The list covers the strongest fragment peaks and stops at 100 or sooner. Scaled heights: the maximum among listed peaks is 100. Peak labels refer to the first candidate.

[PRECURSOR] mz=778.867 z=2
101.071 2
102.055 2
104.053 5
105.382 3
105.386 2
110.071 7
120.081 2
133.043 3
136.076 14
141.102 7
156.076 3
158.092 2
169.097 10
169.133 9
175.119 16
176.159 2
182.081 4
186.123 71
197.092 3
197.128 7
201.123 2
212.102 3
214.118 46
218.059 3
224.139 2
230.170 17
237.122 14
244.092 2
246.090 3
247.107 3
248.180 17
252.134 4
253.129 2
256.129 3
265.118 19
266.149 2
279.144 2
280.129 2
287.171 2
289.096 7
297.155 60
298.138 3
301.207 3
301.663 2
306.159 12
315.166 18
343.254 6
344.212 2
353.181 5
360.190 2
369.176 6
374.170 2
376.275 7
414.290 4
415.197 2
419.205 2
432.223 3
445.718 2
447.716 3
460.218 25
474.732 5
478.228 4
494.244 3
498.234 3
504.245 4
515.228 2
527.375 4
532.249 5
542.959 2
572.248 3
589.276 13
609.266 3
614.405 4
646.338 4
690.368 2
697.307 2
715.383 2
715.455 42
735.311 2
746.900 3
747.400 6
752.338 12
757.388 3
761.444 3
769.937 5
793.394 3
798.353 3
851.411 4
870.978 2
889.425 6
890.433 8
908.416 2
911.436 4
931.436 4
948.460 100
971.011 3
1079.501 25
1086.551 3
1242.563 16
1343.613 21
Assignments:
mz,ion
102.055,imm. E
104.053,imm. M
136.076,imm. Y
158.092,y1-NH3
169.133,internal PV-CO
175.119,y1
186.123,a2
197.092,b2-NH3
197.128,internal PV
201.123,internal VT
214.118,b2
237.122,internal TY-CO
247.107,internal TY-H2O
265.118,internal TY
287.171,a3
297.155,b3-H2O
298.138,b3-NH3
306.159,y2
315.166,b3
360.190,internal PVY
460.218,b4-H2O
474.732,y8²⁺
478.228,b4
515.228,y4-NH3
532.249,y4
572.248,y5-NH3
589.276,y5
609.266,b5
735.311,y6-NH3
752.338,y6
851.411,y7
931.436,y8-NH3
948.460,y8
1079.501,y9
1242.563,y10
1343.613,y11
Best match: NVTYMPVYGPEMR
How sure: firm, 99%
Mods: none
Matched intensity: 66%
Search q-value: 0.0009
Protein: 2-oxoacid:ferredoxin oxidoreductase subunit gamma (DQK91_04195, A0A6P1ZJW5)
Protein positions: 34-46
Residues the ladder does not order: N1-V2, P10-E11

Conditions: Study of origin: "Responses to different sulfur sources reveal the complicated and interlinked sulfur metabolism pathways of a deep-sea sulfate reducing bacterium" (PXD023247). organism=Oceanidesulfovibrio marinus. Cleaved with trypsin. The fragmentation method was HCD, and the measurements were made on Q Exactive Plus.